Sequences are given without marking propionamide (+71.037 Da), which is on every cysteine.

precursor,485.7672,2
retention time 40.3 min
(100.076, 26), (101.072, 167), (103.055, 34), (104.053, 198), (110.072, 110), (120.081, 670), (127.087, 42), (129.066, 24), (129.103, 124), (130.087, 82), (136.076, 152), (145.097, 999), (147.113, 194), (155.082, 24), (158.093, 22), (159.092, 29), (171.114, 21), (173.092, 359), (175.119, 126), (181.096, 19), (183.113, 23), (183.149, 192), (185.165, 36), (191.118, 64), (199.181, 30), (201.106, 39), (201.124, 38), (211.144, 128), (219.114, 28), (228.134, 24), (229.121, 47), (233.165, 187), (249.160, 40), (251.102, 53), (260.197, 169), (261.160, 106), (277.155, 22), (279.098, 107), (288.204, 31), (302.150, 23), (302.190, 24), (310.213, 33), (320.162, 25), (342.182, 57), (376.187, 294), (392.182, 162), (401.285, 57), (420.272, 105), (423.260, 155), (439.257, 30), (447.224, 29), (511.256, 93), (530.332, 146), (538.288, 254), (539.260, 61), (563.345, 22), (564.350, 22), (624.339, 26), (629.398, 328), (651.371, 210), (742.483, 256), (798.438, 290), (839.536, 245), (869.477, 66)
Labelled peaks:
m/z 147.113: y1
m/z 260.197: y2
m/z 423.260: y3
m/z 538.288: y4
m/z 651.371: y5
m/z 798.438: y6
m/z 869.477: y7
m/z 173.092: b2
m/z 320.162: b3
m/z 129.103: y1-H2O
m/z 130.087: y1-NH3
m/z 155.082: b2-H2O
m/z 302.150: b3-H2O
m/z 145.097: a2
m/z 191.118: int. AF-CO
m/z 219.114: int. AF
m/z 233.165: int. FI-CO
m/z 249.160: int. YL-CO
m/z 251.102: int. DY-CO
m/z 261.160: int. FI
m/z 277.155: int. YL
m/z 279.098: int. DY
m/z 376.187: int. FID
m/z 392.182: int. IDY
m/z 447.224: int. AFID
m/z 120.081: immonium F
m/z 136.076: immonium Y
Proposed sequence: TAFIDYLK 99%
Mods: none
Monoisotopic mass: 969.5171 Da
Intensity explained: 63%
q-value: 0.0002
Likely also present: MPLVEIIR (2+, m/z 485.79): y1 175.119, y2 288.204, y3 401.285, y4 530.332, y5 629.398, y6 742.483, y7 839.536

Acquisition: The peptides result from digestion with trypsin. Note that the instrument was Q Exactive.